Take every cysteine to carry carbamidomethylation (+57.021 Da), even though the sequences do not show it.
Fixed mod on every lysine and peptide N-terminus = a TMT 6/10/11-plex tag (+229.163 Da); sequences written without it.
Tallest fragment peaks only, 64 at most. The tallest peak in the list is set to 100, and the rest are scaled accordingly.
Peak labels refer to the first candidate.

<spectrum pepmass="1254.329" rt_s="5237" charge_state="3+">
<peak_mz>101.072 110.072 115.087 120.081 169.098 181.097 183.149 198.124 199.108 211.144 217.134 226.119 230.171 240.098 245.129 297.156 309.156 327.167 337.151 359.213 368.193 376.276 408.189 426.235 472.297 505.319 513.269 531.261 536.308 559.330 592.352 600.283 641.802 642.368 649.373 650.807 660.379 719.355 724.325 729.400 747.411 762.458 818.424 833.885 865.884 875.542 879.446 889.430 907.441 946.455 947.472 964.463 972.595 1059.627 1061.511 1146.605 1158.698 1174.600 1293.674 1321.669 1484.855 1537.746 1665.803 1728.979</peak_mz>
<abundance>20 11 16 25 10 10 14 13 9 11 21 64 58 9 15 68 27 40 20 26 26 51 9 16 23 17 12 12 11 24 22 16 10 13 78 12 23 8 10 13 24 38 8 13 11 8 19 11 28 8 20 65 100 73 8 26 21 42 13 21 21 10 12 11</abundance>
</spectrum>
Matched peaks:
376.276: y1+ +K
505.319: y2+ +E
592.352: y3+ +S
649.373: y4+ +G
762.458: y5+ +L
875.542: y6+ +L
972.595: y7+ +P
1059.627: y8+ +S
1158.698: y9+ +V
1484.855: y12+ +PTQ
1728.979: y14+ +PF
359.213: b1+ +E
472.297: b2+ +L
559.330: b3+ +S
660.379: b4+ +T
747.411: b5+ +S
907.441: b6+ +C
964.463: b7+ +G
1061.511: b8+ +P
1174.600: b9+ +L
1321.669: b10+ +F
1537.746: b12+ +SE
1665.803: b13+ +Q
642.368: b4-H2O+
729.400: b5-H2O+
889.430: b6-H2O+
946.455: b7-H2O+
879.446: a6+
1146.605: a9+
1293.674: a10+
169.098: AP internal
181.097: PT-H2O internal
183.149: PL-CO internal
198.124: QP-CO internal
199.108: PT internal
211.144: PL internal
217.134: PF-CO internal
226.119: QP internal
245.129: PF internal
297.156: PQA internal
309.156: PTQ-H2O internal
327.167: PTQ internal
368.193: PQAA internal
426.235: PTQV internal
513.269: PTQVS internal
101.072: imm. Q
120.081: imm. F
230.171: intact tag
Interpretation: ELSTSCGPLFSEQPQAAPFPTQVSPLLGSEK
P(correct): 99%
PTMs: only the fixed ones
Elemental formula: C162[13C]8H268N38[15N]2O53S
Theoretical neutral mass: 3759.9435 Da
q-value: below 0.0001
Protein match: Obscurin (Obscn, A2AAJ9)
Precursor neutral mass: 3759.965 Da
Order not shown by the fragments: S11-E12, P14-A17, P18-F19, P20-Q22

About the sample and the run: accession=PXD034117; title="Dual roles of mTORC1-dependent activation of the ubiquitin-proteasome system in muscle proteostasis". Source organism: Mus musculus. Recorded for this sample: material: skeletal muscle. Protein digestion was performed with trypsin. MS/MS acquired on Q Exactive HF.